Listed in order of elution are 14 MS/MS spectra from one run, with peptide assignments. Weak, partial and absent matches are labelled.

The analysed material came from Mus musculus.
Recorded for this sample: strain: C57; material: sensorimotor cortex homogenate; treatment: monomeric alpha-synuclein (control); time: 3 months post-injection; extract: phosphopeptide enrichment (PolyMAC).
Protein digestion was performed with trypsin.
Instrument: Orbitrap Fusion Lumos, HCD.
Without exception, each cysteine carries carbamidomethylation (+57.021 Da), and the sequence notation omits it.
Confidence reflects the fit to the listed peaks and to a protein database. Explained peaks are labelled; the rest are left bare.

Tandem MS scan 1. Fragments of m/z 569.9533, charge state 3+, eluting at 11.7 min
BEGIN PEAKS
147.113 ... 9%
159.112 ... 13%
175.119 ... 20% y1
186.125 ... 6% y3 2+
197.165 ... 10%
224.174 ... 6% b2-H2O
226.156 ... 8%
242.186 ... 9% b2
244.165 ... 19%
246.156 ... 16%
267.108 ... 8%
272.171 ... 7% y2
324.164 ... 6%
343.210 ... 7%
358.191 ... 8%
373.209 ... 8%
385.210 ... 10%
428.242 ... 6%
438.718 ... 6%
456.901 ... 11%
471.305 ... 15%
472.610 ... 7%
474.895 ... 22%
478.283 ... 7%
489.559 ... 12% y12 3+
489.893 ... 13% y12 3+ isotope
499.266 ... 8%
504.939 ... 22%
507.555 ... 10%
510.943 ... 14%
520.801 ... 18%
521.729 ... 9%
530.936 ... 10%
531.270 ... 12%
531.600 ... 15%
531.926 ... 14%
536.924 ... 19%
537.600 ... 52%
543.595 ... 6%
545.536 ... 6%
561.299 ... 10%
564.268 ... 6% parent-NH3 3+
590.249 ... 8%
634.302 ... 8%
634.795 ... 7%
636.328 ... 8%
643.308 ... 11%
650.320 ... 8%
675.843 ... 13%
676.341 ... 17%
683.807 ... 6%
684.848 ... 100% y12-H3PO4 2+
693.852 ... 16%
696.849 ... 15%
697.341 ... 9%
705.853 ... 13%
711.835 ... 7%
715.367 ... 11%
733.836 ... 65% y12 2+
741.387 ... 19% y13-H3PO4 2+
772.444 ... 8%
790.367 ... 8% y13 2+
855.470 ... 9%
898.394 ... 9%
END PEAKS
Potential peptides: {"KLVHT(ph)GS(ph)LNINVPR": "80%"}
Neutral mass: 1706.838 Da

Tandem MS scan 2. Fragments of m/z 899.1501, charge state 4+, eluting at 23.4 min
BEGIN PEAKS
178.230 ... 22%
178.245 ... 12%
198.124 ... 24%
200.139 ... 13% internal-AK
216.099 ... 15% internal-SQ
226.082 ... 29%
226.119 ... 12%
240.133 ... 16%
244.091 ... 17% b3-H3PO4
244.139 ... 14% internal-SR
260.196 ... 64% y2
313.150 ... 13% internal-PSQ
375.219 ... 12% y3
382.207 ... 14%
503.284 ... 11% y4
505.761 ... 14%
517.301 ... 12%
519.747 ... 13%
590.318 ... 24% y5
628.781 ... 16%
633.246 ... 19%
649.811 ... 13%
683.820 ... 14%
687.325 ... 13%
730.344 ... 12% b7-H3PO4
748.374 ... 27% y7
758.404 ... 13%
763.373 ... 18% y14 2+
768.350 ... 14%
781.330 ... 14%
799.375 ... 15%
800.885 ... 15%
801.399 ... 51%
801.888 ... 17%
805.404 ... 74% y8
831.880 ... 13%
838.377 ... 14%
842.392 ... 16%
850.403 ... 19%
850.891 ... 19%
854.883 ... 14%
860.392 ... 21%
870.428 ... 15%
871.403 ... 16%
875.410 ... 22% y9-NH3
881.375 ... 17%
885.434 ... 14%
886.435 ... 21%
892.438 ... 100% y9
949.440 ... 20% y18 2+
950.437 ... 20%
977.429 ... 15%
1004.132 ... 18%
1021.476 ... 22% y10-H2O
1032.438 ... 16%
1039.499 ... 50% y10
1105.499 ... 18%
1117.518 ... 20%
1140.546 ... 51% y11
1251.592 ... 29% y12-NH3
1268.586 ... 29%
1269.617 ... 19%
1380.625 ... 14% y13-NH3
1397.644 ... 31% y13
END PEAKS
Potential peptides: {"S(ph)SSKDSRPSQAAGDNQGDEAKEQTFSGGTSQDIK": "50%", "SS(ph)SKDSRPSQAAGDNQGDEAKEQTFSGGTSQDIK": "15%", "SSS(ph)KDSRPSQAAGDNQGDEAKEQTFSGGTSQDIK": "10%", "SSSKDS(ph)RPSQAAGDNQGDEAKEQTFSGGTSQDIK": "5%"}
Neutral mass: 3592.571 Da

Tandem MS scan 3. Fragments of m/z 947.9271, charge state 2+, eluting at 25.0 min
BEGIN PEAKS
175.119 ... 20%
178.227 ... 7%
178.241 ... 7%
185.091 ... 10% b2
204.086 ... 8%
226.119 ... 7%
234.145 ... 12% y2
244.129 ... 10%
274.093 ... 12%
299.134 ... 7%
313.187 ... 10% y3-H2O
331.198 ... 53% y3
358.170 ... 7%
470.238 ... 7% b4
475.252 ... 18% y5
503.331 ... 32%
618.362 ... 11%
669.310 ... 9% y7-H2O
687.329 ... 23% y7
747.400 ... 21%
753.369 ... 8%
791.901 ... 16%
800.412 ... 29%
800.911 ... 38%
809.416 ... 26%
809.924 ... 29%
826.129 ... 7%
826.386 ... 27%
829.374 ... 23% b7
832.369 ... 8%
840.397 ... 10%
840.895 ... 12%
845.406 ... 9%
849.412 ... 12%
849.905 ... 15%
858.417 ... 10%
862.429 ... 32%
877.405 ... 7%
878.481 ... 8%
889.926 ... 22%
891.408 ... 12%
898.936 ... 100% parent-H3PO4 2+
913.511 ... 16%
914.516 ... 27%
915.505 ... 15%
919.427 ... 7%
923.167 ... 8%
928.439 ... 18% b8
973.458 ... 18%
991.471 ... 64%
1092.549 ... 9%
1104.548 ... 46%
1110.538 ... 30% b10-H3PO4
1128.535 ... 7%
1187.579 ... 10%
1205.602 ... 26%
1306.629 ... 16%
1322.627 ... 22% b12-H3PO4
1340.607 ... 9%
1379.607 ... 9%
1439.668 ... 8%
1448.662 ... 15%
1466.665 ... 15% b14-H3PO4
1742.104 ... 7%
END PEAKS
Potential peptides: {"SPERTEEVLS(ph)PDGSPSK": "99%"}
Mass error: +2.1 ppm | Backbone bonds with an ion: 8 of 16 | Neutral mass: 1893.840 Da

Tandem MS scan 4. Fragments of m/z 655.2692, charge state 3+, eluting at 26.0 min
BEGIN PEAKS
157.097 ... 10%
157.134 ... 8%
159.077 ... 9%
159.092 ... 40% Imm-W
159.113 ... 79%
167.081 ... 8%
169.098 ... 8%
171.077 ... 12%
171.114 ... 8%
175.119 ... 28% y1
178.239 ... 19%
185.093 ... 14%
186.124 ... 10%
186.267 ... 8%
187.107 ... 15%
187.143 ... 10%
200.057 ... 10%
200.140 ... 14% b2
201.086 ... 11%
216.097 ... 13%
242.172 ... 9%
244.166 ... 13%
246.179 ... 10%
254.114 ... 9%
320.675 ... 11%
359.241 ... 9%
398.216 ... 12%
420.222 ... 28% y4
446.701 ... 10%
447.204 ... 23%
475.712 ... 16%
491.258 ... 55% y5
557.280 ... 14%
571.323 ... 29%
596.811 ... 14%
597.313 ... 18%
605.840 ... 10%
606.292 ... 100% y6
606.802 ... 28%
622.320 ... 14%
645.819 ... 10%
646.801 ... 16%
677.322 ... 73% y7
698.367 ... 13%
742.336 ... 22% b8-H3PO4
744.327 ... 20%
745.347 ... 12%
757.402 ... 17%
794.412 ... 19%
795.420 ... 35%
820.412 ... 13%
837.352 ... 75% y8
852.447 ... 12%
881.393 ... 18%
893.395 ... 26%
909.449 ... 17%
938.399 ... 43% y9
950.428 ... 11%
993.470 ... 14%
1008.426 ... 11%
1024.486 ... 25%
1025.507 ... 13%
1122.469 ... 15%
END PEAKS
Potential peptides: {"AKS(ph)PSSDSWTCADASTGR": "60%", "AKSPS(ph)SDSWTCADASTGR": "15%", "AKSPSS(ph)DSWTCADASTGR": "15%", "AKSPSSDS(ph)WTCADASTGR": "5%"}
Neutral mass: 1962.786 Da

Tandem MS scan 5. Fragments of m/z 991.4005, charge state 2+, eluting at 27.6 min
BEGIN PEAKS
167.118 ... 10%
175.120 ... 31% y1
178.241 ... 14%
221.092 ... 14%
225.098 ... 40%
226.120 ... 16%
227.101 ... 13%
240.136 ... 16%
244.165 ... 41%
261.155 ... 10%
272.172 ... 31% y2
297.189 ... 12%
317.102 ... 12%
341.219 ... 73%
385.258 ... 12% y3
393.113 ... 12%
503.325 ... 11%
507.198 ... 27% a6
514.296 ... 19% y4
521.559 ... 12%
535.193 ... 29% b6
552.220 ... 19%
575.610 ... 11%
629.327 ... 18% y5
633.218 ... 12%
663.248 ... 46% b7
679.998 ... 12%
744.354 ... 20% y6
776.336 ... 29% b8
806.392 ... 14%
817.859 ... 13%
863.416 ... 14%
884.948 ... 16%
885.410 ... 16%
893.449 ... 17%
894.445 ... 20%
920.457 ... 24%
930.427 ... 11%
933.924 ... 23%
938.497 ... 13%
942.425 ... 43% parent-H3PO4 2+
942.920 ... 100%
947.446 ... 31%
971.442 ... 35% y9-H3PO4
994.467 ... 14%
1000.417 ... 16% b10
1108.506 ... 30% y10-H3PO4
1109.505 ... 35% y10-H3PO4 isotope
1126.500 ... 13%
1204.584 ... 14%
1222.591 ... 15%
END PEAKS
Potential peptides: {"(pyro)-QGGGDHQIHSAS(ph)DDEIPR": "75%", "(pyro)-QGGGDHQIHS(ph)ASDDEIPR": "10%"}
Neutral mass: 1980.786 Da

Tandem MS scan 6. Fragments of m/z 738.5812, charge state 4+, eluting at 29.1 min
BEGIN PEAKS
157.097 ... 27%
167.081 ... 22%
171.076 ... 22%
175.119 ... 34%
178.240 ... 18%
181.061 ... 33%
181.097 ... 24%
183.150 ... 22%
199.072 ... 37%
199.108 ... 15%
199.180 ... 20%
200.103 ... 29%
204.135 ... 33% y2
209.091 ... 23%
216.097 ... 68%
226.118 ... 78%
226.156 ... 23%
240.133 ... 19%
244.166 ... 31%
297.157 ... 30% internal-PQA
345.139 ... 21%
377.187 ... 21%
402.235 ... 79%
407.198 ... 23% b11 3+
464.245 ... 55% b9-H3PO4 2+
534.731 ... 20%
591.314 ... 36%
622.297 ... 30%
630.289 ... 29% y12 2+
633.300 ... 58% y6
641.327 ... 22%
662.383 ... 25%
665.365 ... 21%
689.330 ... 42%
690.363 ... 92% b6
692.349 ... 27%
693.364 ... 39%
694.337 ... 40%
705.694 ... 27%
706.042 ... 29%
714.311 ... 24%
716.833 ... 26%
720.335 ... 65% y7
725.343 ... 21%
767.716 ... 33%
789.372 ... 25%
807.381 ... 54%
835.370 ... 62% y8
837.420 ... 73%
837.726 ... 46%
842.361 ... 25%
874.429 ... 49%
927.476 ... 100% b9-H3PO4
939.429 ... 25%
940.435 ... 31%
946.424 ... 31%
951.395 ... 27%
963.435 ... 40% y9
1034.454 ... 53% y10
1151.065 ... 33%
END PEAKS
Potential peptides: {"HERPAVPGT(ph)PPPDCTPQAQDSPATCGK": "90%"}
Mass error: +7.4 ppm | Backbone bonds with an ion: 9 of 26 | Neutral mass: 2950.296 Da

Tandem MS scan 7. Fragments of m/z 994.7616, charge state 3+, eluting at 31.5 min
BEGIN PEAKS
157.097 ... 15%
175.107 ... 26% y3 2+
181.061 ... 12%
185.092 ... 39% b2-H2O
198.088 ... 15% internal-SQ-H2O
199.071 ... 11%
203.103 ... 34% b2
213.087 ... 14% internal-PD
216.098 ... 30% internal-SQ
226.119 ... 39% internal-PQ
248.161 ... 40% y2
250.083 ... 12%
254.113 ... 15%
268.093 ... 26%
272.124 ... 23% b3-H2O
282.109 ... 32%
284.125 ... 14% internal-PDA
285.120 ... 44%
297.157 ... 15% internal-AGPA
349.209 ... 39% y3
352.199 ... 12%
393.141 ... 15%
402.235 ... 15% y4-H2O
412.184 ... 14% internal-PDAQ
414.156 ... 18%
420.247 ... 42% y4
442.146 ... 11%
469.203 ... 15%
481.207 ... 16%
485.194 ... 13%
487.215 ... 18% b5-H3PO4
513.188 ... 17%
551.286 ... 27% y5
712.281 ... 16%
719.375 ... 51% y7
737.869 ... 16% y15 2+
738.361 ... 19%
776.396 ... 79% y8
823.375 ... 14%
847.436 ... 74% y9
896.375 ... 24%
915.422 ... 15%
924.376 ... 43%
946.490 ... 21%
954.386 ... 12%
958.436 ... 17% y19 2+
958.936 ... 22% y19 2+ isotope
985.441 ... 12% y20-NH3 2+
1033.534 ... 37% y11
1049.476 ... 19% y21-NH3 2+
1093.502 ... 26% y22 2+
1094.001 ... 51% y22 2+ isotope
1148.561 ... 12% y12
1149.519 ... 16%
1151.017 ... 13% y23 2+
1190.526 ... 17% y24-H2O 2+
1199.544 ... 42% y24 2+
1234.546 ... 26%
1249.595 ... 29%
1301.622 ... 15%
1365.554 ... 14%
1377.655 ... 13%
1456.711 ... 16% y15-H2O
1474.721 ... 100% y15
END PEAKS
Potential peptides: {"TTSQS(ph)PDAQASCGHPQTDSVAGPAMATTK": "65%", "TTS(ph)QSPDAQASCGHPQTDSVAGPAMATTK": "25%"}
Neutral mass: 2981.263 Da

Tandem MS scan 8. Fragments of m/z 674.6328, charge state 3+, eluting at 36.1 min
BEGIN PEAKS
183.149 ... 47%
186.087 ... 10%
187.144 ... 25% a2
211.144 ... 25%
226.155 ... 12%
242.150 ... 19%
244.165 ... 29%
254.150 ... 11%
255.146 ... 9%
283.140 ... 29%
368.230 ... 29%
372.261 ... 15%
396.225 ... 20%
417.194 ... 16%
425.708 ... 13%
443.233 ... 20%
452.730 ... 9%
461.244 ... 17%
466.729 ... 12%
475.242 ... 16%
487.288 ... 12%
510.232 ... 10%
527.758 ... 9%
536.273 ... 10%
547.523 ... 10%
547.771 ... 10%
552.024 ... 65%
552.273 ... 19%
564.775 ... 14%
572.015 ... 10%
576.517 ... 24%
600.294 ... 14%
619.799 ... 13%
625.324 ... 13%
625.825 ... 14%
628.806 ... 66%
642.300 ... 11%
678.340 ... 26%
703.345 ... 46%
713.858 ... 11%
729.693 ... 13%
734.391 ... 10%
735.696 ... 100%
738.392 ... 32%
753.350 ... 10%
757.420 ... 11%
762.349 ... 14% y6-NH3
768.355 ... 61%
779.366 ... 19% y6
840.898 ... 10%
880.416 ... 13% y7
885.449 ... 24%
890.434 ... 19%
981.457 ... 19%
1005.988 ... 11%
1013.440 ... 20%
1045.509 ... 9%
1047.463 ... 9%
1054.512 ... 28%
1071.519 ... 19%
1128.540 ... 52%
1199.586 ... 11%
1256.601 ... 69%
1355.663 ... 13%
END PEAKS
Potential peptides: {"TIKTPEDGGY(ph)TCEITEK": "25%", "TIKT(ph)PEDGGYTCEITEK": "25%", "T(ph)IKTPEDGGYTCEITEK": "5%"}
Neutral mass: 2020.877 Da

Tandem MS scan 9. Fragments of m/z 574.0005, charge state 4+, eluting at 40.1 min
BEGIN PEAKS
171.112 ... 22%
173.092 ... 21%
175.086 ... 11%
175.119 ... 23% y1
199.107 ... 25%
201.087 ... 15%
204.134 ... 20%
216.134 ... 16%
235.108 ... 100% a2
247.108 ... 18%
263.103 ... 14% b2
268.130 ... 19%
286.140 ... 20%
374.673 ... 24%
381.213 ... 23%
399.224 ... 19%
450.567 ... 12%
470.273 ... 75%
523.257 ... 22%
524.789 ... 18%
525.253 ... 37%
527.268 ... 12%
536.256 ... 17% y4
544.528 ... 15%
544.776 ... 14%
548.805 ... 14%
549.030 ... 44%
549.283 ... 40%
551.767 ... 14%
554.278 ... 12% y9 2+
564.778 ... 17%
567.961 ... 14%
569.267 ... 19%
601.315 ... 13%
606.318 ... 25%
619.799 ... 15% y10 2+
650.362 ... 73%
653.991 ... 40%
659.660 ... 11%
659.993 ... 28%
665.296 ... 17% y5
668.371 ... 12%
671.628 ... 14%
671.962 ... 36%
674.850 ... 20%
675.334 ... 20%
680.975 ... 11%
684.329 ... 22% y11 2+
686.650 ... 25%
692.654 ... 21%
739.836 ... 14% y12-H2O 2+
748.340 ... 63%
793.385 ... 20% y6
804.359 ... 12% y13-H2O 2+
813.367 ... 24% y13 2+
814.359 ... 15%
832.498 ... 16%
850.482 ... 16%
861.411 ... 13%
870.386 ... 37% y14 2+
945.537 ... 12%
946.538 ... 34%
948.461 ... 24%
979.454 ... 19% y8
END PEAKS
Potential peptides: {"DFQYNEEEMKADKEEMTR": "99%"}
Mass error: +2.4 ppm | Backbone bonds with an ion: 11 of 17 | Neutral mass: 2291.973 Da

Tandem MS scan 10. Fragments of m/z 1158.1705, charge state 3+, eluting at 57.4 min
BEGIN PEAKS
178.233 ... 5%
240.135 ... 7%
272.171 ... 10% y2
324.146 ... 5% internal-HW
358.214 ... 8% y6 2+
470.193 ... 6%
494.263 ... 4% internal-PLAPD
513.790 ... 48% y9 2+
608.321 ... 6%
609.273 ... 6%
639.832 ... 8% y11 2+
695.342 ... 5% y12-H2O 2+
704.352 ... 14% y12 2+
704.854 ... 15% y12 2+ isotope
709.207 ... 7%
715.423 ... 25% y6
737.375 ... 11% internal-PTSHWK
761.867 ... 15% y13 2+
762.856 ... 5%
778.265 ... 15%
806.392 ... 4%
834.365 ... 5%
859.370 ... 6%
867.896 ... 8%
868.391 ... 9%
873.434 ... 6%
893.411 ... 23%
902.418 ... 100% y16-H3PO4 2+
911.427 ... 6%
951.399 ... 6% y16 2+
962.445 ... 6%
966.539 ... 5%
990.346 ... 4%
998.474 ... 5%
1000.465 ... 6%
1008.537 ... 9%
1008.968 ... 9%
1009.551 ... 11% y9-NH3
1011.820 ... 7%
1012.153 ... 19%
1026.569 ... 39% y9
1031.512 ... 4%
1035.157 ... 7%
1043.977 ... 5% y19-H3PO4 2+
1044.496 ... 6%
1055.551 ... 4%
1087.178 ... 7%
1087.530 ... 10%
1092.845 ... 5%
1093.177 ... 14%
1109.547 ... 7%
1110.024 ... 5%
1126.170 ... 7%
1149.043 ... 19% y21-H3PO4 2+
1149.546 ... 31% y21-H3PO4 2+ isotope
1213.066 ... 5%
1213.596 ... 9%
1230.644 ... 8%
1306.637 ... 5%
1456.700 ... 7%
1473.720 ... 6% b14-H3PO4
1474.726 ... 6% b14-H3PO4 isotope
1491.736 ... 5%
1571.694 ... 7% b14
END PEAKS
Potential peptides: {"SSS(ph)PTSHWKPLAPDPS(ph)DDEHDPVDSISRPR": "40%", "S(ph)SSPTSHWKPLAPDPS(ph)DDEHDPVDSISRPR": "15%", "SSSPTS(ph)HWKPLAPDPS(ph)DDEHDPVDSISRPR": "10%", "SS(ph)SPTSHWKPLAPDPS(ph)DDEHDPVDSISRPR": "10%"}
Neutral mass: 3471.490 Da

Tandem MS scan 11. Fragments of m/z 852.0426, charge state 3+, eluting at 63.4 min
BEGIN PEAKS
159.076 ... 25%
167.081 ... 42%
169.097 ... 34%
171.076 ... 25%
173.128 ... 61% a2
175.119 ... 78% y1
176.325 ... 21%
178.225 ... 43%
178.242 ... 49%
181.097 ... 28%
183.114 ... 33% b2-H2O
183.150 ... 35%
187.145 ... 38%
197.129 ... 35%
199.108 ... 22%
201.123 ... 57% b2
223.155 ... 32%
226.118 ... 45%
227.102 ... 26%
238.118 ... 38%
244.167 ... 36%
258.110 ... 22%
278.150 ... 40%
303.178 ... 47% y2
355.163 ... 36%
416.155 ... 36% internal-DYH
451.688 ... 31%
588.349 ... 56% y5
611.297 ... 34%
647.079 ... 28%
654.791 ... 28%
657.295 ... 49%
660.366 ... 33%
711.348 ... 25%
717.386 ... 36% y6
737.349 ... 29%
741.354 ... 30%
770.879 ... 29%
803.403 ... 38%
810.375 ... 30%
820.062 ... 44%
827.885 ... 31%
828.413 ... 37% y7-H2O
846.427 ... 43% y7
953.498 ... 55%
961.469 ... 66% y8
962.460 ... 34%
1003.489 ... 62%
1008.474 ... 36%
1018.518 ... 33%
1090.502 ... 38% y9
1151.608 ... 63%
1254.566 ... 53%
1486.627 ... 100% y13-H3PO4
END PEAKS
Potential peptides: {"VTLQDYHLPDS(ph)DEDEETAIQR": "85%"}
Mass error: +5.9 ppm | Backbone bonds with an ion: 8 of 20 | Neutral mass: 2553.106 Da

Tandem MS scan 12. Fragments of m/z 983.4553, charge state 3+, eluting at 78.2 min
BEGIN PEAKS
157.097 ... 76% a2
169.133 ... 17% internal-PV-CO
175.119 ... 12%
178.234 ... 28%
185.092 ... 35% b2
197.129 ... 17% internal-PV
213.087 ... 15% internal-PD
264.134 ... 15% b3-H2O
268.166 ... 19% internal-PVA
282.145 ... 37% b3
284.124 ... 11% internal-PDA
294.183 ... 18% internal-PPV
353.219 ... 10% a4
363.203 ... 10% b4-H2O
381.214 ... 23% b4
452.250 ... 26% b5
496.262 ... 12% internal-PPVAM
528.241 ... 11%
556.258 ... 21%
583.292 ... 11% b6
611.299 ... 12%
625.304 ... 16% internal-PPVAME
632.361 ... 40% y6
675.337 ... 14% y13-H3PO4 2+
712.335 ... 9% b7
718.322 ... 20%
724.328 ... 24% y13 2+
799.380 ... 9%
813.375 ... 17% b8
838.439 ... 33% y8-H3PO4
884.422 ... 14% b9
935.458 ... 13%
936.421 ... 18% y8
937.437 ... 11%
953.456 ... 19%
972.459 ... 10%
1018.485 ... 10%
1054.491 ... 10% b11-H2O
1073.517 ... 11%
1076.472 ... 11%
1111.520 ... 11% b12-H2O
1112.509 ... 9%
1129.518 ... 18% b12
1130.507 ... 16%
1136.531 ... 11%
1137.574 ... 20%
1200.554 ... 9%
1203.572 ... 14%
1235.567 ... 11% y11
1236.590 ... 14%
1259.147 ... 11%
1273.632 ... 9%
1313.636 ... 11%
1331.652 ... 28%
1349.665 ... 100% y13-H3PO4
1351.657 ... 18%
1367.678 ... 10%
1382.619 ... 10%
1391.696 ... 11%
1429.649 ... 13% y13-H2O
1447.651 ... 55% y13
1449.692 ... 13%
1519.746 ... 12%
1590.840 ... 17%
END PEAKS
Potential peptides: {"SPPVAMETASTGMAAVPDALDHS(ph)PSSTLK": "95%"}
Mass error: +3.3 ppm | Backbone bonds with an ion: 13 of 28 | Neutral mass: 2947.344 Da

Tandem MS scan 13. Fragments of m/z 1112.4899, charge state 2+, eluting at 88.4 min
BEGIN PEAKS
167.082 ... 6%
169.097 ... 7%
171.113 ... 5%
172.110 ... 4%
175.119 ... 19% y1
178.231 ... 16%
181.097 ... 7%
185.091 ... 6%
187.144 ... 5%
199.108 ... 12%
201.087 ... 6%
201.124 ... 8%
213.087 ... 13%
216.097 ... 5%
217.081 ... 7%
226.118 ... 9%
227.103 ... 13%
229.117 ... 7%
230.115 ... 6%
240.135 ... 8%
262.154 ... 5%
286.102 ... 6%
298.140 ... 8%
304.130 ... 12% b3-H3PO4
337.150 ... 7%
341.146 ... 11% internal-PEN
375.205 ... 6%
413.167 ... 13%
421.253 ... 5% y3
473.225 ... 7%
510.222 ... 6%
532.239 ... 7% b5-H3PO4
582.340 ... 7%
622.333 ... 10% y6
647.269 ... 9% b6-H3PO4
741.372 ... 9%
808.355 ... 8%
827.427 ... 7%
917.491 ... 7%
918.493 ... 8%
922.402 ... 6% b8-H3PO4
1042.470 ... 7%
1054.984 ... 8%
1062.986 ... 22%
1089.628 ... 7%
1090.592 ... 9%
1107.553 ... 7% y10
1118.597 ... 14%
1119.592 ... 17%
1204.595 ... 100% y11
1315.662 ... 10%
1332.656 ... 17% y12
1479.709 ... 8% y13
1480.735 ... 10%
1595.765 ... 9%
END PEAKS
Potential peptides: {"AYS(ph)VEDFQPENLESGGVFR": "99%"}
Mass error: +5.9 ppm | Backbone bonds with an ion: 7 of 18 | Neutral mass: 2222.965 Da

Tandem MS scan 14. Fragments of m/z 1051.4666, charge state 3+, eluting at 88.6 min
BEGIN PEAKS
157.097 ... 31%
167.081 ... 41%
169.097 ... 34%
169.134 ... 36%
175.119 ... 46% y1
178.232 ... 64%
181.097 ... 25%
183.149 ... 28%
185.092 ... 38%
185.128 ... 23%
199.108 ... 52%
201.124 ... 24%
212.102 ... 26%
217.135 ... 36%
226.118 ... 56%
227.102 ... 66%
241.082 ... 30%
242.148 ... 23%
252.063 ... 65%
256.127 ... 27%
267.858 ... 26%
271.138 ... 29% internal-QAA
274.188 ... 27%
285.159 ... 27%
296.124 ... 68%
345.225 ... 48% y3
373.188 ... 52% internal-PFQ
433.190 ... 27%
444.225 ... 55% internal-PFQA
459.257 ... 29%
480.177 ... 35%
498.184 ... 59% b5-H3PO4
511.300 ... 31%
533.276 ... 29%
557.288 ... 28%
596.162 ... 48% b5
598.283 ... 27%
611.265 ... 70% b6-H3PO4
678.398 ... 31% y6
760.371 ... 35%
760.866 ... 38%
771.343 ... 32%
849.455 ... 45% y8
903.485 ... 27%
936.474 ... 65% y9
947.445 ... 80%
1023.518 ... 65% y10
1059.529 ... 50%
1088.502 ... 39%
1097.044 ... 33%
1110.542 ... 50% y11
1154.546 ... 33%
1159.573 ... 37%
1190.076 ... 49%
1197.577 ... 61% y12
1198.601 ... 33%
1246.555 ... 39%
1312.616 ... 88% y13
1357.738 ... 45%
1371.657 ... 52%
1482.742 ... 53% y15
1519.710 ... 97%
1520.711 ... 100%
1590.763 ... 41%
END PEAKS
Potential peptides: {"SDS(ph)PEIPFQAATGSSDGLDSSSSGNSFVGLR": "75%", "S(ph)DSPEIPFQAATGSSDGLDSSSSGNSFVGLR": "15%"}
Neutral mass: 3151.378 Da